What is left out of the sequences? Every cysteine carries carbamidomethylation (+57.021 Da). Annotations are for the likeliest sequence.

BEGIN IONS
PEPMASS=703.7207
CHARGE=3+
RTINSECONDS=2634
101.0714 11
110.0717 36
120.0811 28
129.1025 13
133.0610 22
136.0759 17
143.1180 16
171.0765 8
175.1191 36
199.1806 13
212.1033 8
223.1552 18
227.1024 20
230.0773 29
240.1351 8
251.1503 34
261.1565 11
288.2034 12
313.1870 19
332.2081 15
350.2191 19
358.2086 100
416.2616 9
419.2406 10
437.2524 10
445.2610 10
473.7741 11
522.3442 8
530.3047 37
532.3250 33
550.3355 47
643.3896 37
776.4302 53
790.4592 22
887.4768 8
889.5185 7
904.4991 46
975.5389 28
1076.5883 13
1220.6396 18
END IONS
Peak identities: 175.12 (y1 +R), 288.20 (y2 +L), 416.26 (y3 +Q), 530.30 (y4 +N), 643.39 (y5 +L), 790.46 (y6 +F), 904.50 (y7 +N), 975.54 (y8 +A), 1076.59 (y9 +T), 1220.64 (y11 +GS), 251.15 (b2 +HL), 350.22 (b3 +V), 437.25 (b4 +S), 550.34 (b5 +L), 776.43 (b7 +PE), 889.52 (b8 +L), 445.26 (b8^2), 473.77 (b9^2 +G), 887.48 (y7-NH3), 332.21 (b3-H2O), 419.24 (b4-H2O), 532.33 (b5-H2O), 223.16 (a2), 522.34 (a5), 227.10 (PE internal), 101.07 (Imm-Q), 110.07 (Imm-H), 120.08 (Imm-F)
Ranked matches:
- HLVSLPELGSTANFLNQLR (confidence 90%)
- HLVSLPELGSTANFINQLR (confidence 5%)
I/L variants: identical fragment masses.
Chemical formula: C94H153N27O28; Calculated mass: 2108.1378 Da; Mass error: +1.2 ppm; Neutral mass: 2108.140 Da; Stretches of unproven order: H1-L2, P6-E7

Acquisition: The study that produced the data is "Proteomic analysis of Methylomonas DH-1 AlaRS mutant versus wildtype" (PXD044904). The sample was taken from Methylomonas sp. Sample details: strain: DH-1; material: cells; medium: nitrate mineral salts medium with 20% methane. Enzyme used for proteolysis: trypsin. Measured on Q Exactive Plus (HCD).